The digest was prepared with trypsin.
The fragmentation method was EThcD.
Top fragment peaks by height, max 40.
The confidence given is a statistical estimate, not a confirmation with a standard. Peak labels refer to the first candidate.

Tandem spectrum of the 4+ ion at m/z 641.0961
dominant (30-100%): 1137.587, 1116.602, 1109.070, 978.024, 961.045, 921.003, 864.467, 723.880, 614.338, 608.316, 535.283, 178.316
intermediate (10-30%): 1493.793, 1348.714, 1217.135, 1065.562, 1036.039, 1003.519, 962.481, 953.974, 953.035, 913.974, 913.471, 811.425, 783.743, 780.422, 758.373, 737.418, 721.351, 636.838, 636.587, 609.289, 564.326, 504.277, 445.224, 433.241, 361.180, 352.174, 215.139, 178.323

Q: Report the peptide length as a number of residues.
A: It contains 23 residues.

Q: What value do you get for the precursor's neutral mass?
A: Applying (m/z − 1.00728) × 4 yields 2560.355 Da.

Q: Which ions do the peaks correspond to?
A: 921.003 (y15^2+), 614.338 (y15^3+), 608.316 (z5), 535.283 (z8^2+ +WFK), 723.880 (z11^2+ +YLT), 780.422 (z12^2+ +I), 864.467 (z14^2+ +AP), 1065.562 (z18^2+), 1137.587 (z20^2+ +SG), 215.139 (b2 +LT), 721.351 (b8), 433.241 (c5), 504.277 (c6 +A), 1003.519 (c11), 1116.602 (c12 +I), 1493.793 (c15 +YLT), 978.024 (c18^2+ +WFK), 1109.070 (c20^2+ +DF), 811.425 (c22^3+ +SK), 737.418 (z6+H), 636.587 (precursor-H2O^4+), 636.838 (precursor-NH3^4+)

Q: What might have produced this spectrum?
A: LTGSGASFPAPIYLTWFKDFSKK
Probability: 90%

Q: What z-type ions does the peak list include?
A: z5, z8, z11, z12, z14, z18 and z20.

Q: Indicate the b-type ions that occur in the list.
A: b2 and b8.

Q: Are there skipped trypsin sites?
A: The sequence shows 2: after K18 and K22.